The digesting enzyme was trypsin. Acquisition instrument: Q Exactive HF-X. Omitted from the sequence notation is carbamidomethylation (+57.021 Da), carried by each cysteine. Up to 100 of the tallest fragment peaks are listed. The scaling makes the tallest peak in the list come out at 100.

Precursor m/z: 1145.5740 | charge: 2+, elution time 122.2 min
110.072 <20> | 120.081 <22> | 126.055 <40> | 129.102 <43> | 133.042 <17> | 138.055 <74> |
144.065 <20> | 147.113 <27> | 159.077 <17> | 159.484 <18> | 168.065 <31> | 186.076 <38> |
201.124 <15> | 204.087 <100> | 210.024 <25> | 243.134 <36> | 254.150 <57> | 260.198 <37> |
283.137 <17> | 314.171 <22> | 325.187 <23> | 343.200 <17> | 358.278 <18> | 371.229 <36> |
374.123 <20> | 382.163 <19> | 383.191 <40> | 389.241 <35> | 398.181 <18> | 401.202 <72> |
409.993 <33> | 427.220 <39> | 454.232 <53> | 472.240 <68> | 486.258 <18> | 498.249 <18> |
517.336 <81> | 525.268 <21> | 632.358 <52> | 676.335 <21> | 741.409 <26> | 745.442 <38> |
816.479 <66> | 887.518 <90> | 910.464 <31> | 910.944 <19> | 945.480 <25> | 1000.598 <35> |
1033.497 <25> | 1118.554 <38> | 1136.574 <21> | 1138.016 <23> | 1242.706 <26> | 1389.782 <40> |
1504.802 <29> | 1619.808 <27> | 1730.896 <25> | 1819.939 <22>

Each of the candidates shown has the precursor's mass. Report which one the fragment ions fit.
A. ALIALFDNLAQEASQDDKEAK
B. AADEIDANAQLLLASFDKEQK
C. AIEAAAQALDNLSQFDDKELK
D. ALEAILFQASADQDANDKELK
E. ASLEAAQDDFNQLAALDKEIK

ASLEAAQDDFNQLAALDKEIK, option E. The b and y ion matches total 1 for A, 1 for B, 6 for C, 6 for D and 17 for E.

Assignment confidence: highly likely, 90%
Fragment ions:
147.113,y1
260.198,y2
389.241,y3
517.336,y4
632.358,y5
745.442,y6
816.479,y7
887.518,y8
1000.598,y9
1242.706,y11
1389.782,y12
1504.802,y13
1619.808,y14
945.480,y17++
159.077,b2
401.202,b4
472.240,b5
129.102,y1-H2O
371.229,y3-H2O
254.150,b3-H2O
383.191,b4-H2O
454.232,b5-H2O
525.268,b6-H2O
1136.574,precursor-H2O++
201.124,internal SL
243.134,internal LE
314.171,internal LEA
486.258,internal LDKE
120.081,immonium F